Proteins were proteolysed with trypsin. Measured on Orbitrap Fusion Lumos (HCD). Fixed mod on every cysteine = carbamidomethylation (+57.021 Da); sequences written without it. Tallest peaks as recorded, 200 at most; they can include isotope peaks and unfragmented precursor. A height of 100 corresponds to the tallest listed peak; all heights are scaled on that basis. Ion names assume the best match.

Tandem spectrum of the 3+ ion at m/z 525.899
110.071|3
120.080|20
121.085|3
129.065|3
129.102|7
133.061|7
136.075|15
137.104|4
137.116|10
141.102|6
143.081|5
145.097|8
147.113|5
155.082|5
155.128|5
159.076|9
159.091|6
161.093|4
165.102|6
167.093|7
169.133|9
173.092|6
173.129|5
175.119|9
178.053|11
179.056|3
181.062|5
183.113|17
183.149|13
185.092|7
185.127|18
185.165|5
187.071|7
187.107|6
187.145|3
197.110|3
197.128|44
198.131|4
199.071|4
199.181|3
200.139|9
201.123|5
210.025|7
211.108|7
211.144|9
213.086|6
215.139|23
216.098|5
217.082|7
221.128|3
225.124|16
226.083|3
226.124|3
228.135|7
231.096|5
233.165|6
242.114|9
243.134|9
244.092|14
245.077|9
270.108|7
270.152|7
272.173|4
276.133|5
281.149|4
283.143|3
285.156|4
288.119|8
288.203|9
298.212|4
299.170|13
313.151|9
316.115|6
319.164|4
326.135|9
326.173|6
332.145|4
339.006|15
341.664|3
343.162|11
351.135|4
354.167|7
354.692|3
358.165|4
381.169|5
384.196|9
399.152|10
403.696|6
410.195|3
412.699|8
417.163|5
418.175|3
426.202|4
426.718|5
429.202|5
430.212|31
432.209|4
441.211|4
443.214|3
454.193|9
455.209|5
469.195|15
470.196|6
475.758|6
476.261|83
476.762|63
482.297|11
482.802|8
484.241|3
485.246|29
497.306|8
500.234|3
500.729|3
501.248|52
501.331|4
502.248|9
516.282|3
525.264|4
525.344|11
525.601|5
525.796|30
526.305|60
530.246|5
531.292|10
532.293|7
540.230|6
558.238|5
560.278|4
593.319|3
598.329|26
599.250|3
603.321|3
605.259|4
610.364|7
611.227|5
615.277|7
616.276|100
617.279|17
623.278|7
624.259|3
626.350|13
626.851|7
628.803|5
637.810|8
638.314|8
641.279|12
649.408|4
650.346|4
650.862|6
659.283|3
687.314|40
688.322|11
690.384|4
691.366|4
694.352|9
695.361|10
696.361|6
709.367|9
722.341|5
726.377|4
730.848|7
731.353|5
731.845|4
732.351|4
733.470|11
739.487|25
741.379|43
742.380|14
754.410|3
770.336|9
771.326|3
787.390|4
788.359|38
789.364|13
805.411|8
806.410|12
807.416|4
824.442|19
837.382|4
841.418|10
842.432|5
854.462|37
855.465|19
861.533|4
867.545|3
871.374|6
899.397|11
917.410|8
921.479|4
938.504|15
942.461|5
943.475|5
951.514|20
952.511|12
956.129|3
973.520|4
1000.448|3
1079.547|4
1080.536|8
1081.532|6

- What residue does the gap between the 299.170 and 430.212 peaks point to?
  The interval measures 131.042 and matches methionine (M), residue mass 131.040.

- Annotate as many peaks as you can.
  185.127 y1 +R(+10.01) | 299.170 y2 +N | 430.212 y3 +M | 501.248 y4 +A | 616.276 y5 +D | 687.314 y6 +A | 788.359 y7 +T | 917.410 y8 +E | 243.134 b2 +EL | 558.238 b5 +EDA | 659.283 b6 +T | 599.250 y5-17 | 771.326 y7-17 | 899.397 y8-18 | 1000.448 y9-18 | 500.729 y9-18(2+) | 225.124 b2-18 | 354.167 b3-18 | 469.195 b4-18 | 540.230 b5-18 | 641.279 b6-18 | 871.374 b8-18 | 215.139 a2 | 530.246 a5 | 270.108 int. DAT-18 | 288.119 int. DAT | 316.115 int. EDA | 332.145 int. TET | 417.163 int. EDAT | 429.202 int. LEDA | 470.196 b4-18 iso1 | 502.248 y4 iso1 | 617.279 y5 iso1 | 688.322 y6 iso1 | 789.364 y7 iso1

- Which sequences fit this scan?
  ELEDATETADAMNR(+10.01)
Estimated probability: 99%
Next best: none

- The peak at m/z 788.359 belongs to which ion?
  m/z 788.359 is identified as y7, representing the last 7 residues (TADAMNR), charge 1+.

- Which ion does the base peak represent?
  The signal at m/z 616.276 corresponds to y5, namely the last 5 residues (DAMNR), charge 1+.

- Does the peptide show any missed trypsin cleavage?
  No missed sites.

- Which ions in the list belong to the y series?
  y1, y2, y3, y4, y5, y6, y7 and y8.